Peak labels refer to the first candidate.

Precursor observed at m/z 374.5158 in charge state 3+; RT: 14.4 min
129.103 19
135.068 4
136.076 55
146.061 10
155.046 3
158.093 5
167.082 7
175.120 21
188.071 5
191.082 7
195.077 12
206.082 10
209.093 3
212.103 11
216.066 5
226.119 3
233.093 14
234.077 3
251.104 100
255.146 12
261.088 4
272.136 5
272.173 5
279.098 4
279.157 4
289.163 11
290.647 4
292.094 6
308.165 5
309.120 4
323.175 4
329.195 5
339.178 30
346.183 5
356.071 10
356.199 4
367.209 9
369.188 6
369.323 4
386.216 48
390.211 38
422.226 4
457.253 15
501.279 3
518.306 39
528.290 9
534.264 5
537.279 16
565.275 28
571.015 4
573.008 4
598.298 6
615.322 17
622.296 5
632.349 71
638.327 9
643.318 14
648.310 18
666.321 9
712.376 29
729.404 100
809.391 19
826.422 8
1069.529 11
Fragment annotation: 175.120 -> y1 +R, 289.163 -> y2 +N, 390.211 -> y3 +T, 518.306 -> y4 +K, 632.349 -> y5 +N, 729.404 -> y6 +P, 422.226 -> y7++ +N, 279.098 -> b2 +DY, 158.093 -> y1-NH3, 272.136 -> y2-NH3, 501.279 -> y4-NH3, 615.322 -> y5-NH3, 308.165 -> y5-NH3++, 712.376 -> y6-NH3, 356.199 -> y6-H2O++, 826.422 -> y7-NH3, 261.088 -> b2-H2O, 251.104 -> a2, 212.103 -> NP internal, 136.076 -> immonium Y
Proposed sequence: DYNPNKTNR (near certain, 99%)
PTMs: none
Formula: C46H72N16O17
Calculated monoisotopic mass: 1120.5261 Da
Cleavages seen: 7 of 8
Observed mass: 1120.526 Da

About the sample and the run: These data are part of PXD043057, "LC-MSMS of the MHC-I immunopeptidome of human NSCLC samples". Sample species: Homo sapiens. Sample conditions: material: lung tumor tissue; clinical group: non-small cell lung carcinoma; extract: MHC class I immunoprecipitation (W6/32), eluted peptides. Protease: none. Instrument for these spectra: orbitrap.